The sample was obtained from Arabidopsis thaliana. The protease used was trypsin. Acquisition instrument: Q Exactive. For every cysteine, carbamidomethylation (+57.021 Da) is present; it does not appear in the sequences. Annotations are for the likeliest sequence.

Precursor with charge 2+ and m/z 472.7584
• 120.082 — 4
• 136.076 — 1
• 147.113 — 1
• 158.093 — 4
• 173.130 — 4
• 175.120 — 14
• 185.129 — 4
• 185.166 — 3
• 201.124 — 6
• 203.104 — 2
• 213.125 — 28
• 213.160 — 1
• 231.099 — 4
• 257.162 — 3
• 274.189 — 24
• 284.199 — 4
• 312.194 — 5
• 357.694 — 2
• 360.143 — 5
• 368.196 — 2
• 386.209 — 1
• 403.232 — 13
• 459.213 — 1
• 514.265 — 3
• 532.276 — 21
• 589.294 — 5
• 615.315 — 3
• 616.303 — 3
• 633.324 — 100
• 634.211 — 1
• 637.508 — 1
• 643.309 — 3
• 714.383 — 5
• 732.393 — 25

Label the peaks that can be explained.
y1-NH3 at 158.09; int(VT-CO) at 173.13; y1 at 175.12; a2 at 185.13; int(LV-CO) at 185.17; int(VT) at 201.12; int(TE-CO) at 203.10; b2 at 213.13; int(LV) at 213.16; int(TE) at 231.10; y2-NH3 at 257.16; y2 at 274.19; a3 at 284.20; b3 at 312.19; y6-H2O++ at 357.69; int(TEE) at 360.14; y3-NH3 at 386.21; y3 at 403.23; int(VTEE) at 459.21; y4-H2O at 514.27; y4 at 532.28; y5-H2O at 615.32; y5-NH3 at 616.30; y5 at 633.32; y6-H2O at 714.38; y6 at 732.39

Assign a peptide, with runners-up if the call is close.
{"(ac)-GLVTEEVR": 0.99}